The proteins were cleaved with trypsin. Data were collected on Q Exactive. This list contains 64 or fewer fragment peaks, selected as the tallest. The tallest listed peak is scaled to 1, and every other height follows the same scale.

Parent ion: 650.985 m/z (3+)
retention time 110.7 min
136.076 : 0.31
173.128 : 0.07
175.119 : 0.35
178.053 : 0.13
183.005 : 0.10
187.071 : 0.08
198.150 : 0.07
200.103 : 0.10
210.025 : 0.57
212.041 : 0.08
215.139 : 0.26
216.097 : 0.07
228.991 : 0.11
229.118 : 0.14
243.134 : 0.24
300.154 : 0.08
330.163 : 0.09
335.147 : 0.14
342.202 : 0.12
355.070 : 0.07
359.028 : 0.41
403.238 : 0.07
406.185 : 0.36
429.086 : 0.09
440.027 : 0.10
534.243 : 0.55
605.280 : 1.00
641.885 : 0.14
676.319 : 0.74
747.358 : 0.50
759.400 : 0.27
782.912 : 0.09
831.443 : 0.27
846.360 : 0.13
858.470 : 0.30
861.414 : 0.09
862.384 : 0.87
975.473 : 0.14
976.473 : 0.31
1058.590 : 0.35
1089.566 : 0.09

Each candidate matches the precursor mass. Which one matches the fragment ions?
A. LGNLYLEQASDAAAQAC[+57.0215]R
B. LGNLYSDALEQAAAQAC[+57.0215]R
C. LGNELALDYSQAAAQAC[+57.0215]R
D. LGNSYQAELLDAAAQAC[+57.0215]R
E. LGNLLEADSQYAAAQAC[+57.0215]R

Which one? D, LGNSYQAELLDAAAQAC[+57.0215]R. Matched b and y ions stand at 9 for A, 7 for B, 7 for C, 11 for D and 7 for E.

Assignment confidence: confident
Ion assignments: 136.076 immonium Y, 175.119 y1, 187.071 internal DA, 200.103 internal QA, 215.139 internal EL-CO, 229.118 internal LD, 243.134 internal EL, 300.154 internal LDA, 335.147 y2, 342.202 internal LLD, 406.185 y3, 534.243 y4, 605.280 y5, 676.319 y6, 747.358 y7, 846.360 b8-NH3, 862.384 y8, 975.473 y9, 976.473 b9, 1089.566 b10